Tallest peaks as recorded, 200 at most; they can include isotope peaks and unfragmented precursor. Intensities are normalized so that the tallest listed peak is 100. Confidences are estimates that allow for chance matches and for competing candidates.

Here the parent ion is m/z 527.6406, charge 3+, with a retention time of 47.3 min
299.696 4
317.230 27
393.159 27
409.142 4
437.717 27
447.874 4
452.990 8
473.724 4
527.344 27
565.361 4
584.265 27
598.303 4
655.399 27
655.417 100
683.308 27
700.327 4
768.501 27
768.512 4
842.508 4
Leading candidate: AVDNVNSIIGPALIGK
Confidence in the match: 0.90
Theoretical neutral mass: 1579.8934 Da; Matched intensity: 45%; Backbone bonds with an ion: 4 of 15; Precursor neutral mass: 1579.900 Da
Interpreted peaks: 299.70 is y6²⁺; 655.42 is y7; 683.31 is b7-NH3; 700.33 is b7; 768.50 is y8

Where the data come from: The sample originates from Lolium multiflorum. Italian ryegrass (Lolium multiflorum) was grown for 14 days on normal soil or on a Martian regolith simulant (MMS-1) to study molecular responses. Leaf and root proteomes were profiled in three biological replicates per condition, alongside gene expression, microscopy and soil analyses. The sample: material: root. Protease used: trypsin. MS used: TripleTOF 6600.